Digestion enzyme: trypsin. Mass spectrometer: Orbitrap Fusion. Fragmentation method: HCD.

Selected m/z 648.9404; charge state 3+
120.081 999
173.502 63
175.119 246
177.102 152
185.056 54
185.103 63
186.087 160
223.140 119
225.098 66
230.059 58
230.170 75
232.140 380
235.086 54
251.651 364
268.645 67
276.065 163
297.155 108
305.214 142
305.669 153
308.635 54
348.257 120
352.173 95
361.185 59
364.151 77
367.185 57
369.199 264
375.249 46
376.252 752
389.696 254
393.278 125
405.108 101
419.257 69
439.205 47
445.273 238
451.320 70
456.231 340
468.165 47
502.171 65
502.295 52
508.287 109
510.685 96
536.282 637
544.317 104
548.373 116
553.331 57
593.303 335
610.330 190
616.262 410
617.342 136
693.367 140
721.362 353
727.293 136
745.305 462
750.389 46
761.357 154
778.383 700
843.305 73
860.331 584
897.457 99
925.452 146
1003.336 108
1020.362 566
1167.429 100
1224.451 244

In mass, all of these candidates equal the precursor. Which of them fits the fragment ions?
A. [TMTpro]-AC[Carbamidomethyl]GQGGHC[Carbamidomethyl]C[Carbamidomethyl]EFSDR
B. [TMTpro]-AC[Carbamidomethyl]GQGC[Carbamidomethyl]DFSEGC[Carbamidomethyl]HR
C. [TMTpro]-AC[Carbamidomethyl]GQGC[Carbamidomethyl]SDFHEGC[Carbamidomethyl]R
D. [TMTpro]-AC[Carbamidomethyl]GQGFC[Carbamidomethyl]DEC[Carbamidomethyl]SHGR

D, which is [TMTpro]-AC[Carbamidomethyl]GQGFC[Carbamidomethyl]DEC[Carbamidomethyl]SHGR. b and y ions matched in the spectrum: 8 for A, 9 for B, 8 for C and 19 for D.

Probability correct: 0.99
Labelled peaks: imm F (120.081), y1 (175.119), y3(2+) (185.103), internal GQ (186.087), internal SH (225.098), y2 (232.140), internal C[Carbamidomethyl]D (276.065), whole tag (305.214), y5(2+) (308.635), a1 (348.257), y3-NH3 (352.173), y6-H2O(2+) (364.151), y3 (369.199), b1 (376.252), internal C[Carbamidomethyl]DE (405.108), y4-NH3 (439.205), y4 (456.231), y8-NH3(2+) (502.171), a2 (508.287), y8(2+) (510.685), b2 (536.282), b3 (593.303), y5 (616.262), a4 (693.367), b4 (721.362), y6-H2O (727.293), y6 (745.305), a5 (750.389), b5-NH3 (761.357), b5 (778.383), y7-NH3 (843.305), y7 (860.331), a6 (897.457), b6 (925.452), y8-NH3 (1003.336), y8 (1020.362), y9 (1167.429), y10 (1224.451)